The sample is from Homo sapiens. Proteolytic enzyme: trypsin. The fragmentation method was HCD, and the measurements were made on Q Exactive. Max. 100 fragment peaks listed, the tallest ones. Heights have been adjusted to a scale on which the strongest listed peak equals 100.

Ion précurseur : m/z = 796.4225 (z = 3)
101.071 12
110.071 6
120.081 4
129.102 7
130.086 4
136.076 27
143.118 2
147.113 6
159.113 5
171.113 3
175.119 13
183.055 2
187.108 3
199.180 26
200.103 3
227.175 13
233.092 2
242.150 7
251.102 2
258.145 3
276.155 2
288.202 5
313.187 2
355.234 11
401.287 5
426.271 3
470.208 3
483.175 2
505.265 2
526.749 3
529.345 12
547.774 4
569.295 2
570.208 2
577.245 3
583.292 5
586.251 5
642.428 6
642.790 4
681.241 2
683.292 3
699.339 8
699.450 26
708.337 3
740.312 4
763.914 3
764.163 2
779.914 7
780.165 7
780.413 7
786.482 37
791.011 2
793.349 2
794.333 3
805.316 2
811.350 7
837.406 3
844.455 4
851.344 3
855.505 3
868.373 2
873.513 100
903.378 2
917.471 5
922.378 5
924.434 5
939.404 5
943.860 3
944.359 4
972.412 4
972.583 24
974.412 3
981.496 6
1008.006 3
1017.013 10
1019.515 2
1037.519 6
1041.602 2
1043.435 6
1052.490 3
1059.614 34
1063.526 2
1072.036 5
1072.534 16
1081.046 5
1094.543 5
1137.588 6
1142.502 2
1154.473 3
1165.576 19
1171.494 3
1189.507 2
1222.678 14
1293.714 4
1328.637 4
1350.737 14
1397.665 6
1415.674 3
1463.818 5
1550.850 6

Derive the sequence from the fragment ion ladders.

Neutral precursor mass: 2386.246 Da, from m/z 796.4225 at charge 3+.

y series, C-terminal residue first, counted from water plus a proton (19.018):
y1 175.119: +156.101 = R
y2 288.202: +113.083 = L/I
y3 401.287: +113.085 = L/I
y4 529.345: +128.058 = Q
y5 642.428: +113.083 = L/I
y6 699.450: +57.022 = G
y7 786.482: +87.032 = S
y8 873.513: +87.031 = S
y9 972.583: +99.070 = V
y10 1059.614: +87.031 = S
y11 1222.678: +163.064 = Y
y12 1293.714: +71.036 = A
y13 1350.737: +57.023 = G
y14 1463.818: +113.081 = L/I
y15 1550.850: +87.032 = S
The whole peptide (MH+) lies 836.40 above the last y ion, matching residues left unassigned

For the b series, read from the N-terminus and start from a proton (1.007):
b2 227.175: +226.168 = a mass that would fit L/I + L/I
b3 355.234: +128.059 = Q
b4 426.271: +71.037 = A
b ion 837.406: +411.135 = residues left unassigned
b ion 924.434: +87.028 = S
b ion 1037.519: +113.085 = L/I
b ion 1094.543: +57.024 = G
b ion 1165.576: +71.033 = A
b ion 1328.637: +163.061 = Y
b ion 1415.674: +87.037 = S

These steps get as far as {226.168}QA{411.135}SLGAYSVSSGLQLLR, leaving the gaps open. Any L could be I.

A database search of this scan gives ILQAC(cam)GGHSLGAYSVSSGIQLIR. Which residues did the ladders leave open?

226.168: IL, 226.168 by calculation
411.135: C(cam)GGH, 411.132 by calculation
The peptide's calculated mass is 2386.243 Da.

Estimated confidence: confident, 99%
Explained peaks: 101.071 = imm Q | 110.071 = imm H | 136.076 = imm Y | 143.118 = int LG-CO | 159.113 = int SV-CO | 171.113 = int LG | 175.119 = y1 | 187.108 = int SV | 199.180 = a2 | 200.103 = int QA | 227.175 = b2 | 233.092 = int YS-H2O | 242.150 = int LQ | 251.102 = int YS | 258.145 = int SLG | 288.202 = y2 | 313.187 = int LQA | 355.234 = b3 | 401.287 = y3 | 426.271 = b4 | 529.345 = y4 | 547.774 = b11++ | 583.292 = b12++ | 642.428 = y5 | 699.339 = b14-H2O++ | 699.450 = y6 | 708.337 = b14++ | 786.482 = y7 | 837.406 = b8 | 844.455 = y16++ | 855.505 = y8-H2O | 873.513 = y8 | 924.434 = b9 | 972.583 = y9 | 981.496 = y19++ | 1008.006 = y20-H2O++ | 1017.013 = y20++ | 1019.515 = b10-H2O | 1037.519 = b10 | 1041.602 = y10-H2O | 1059.614 = y10 | 1072.036 = y21-H2O++ | 1072.534 = y21-NH3++ | 1081.046 = y21++ | 1094.543 = b11 | 1137.588 = y22++ | 1165.576 = b12 | 1222.678 = y11 | 1293.714 = y12 | 1328.637 = b13 | 1350.737 = y13 | 1397.665 = b14-H2O | 1415.674 = b14 | 1463.818 = y14 | 1550.850 = y15